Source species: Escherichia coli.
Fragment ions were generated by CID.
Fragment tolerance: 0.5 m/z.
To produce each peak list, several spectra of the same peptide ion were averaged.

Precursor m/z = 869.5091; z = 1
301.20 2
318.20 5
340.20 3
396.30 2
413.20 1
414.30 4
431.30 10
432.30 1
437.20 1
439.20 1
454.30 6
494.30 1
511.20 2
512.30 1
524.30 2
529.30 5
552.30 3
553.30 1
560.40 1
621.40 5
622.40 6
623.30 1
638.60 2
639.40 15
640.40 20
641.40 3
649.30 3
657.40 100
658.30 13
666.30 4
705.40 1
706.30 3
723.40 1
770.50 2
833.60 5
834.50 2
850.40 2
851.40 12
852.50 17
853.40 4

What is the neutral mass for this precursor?
First m/z − 1.00728, then × 1: 868.502 Da.

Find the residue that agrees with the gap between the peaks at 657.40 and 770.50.
The interval measures 113.10 and matches leucine or isoleucine (L/I), residue mass 113.08.

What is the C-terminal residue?
Lysine [K].

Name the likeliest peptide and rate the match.
VLPELNGK
Certainty: 99%
Other possibilities: -

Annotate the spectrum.
431.30: y4
657.40: y6
770.50: y7
639.40: y6-H2O
640.40: y6-NH3
851.40: p-H2O
852.50: p-NH3
432.30: y4 isotope
641.40: y6-NH3 isotope
658.30: y6 isotope

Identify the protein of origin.
Glyceraldehyde-3-phosphate dehydrogenase A (gapA, P0A9B2), residues 218 to 225.